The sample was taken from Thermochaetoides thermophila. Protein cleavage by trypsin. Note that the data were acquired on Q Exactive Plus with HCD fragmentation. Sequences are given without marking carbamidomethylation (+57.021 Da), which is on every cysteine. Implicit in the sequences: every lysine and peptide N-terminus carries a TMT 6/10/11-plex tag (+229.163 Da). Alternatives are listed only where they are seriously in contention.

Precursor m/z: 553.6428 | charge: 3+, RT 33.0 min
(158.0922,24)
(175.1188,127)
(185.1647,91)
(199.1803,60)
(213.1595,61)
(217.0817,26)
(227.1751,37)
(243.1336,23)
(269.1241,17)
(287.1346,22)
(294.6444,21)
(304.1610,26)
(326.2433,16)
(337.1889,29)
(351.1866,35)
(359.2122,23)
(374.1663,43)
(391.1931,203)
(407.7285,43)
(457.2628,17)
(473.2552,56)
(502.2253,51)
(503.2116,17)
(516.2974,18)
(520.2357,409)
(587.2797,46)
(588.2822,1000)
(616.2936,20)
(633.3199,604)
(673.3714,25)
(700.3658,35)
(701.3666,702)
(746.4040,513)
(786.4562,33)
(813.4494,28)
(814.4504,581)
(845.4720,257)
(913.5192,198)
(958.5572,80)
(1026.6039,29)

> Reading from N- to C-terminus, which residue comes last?
R, that is, arginine.

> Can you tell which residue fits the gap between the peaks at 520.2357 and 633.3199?
Peak-to-peak difference 113.0842; matches leucine or isoleucine (L/I), residue mass 113.0841.

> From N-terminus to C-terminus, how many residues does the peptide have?
12 residues.

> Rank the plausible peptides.
ENDILVLLESER - 0.99

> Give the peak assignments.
{"y1-NH3": 158.0922, "y1": 175.1188, "int(LV-CO)": 185.1647, "int(IL-CO)": 199.1803, "int(LV)": 213.1595, "int(ES)": 217.0817, "int(IL)": 227.1751, "int(LE)": 243.1336, "y2-NH3": 287.1346, "y2": 304.1610, "int(ILV)": 326.2433, "b1": 359.2122, "y3-NH3": 374.1663, "y3": 391.1931, "b2": 473.2552, "y4-H2O": 502.2253, "y4-NH3": 503.2116, "y4": 520.2357, "b3": 588.2822, "y5-NH3": 616.2936, "y5": 633.3199, "a4": 673.3714, "b4": 701.3666, "y6": 746.4040, "a5": 786.4562, "b5": 814.4504, "y7": 845.4720, "b6": 913.5192, "y8": 958.5572, "b7": 1026.6039}

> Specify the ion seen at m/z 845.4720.
The m/z 845.4720 peak is y7, meaning the last 7 residues (VLLESER), charge 1+.

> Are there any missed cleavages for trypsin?
Count: 0.

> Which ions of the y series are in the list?
y1, y2, y3, y4, y5, y6, y7 and y8.

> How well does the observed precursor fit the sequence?
The theoretical value, m/z 553.6436, yields a relative error of -1.4 ppm.